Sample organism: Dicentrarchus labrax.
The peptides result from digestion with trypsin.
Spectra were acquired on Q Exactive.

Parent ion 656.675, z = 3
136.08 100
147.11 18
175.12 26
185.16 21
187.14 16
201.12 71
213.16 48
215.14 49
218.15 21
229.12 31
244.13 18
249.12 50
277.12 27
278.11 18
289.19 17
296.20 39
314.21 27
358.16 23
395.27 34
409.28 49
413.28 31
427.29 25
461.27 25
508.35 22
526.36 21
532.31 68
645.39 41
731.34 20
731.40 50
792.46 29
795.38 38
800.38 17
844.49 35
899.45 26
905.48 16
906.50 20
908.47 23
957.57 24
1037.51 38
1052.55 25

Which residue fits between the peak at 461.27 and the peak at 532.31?
Taking the difference yields 71.04, in agreement with alanine (A), residue mass 71.04.

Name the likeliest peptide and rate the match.
AKDINEEVYNFLATAAAK
P(correct): 99%

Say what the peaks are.
y1: 147.11
y2: 218.15
y3: 289.19
y5: 461.27
y6: 532.31
y7: 645.39
y8: 792.46
y9: 906.50
b7: 800.38
b8: 899.45
y2-NH3: 201.12
y10-NH3: 1052.55
internal ATA: 244.13
internal EEV: 358.16
immonium Y: 136.08

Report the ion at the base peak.
The peak at m/z 136.08 is the ion immonium Y, which here means the immonium ion of tyrosine.

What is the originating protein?
Aconitate hydratase, mitochondrial (LOC127356333, A0A8C4EGM9), residues 144 to 161.

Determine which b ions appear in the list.
b7 and b8.

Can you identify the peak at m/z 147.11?
The signal at m/z 147.11 is annotated y1: the last residue (K), charge 1+.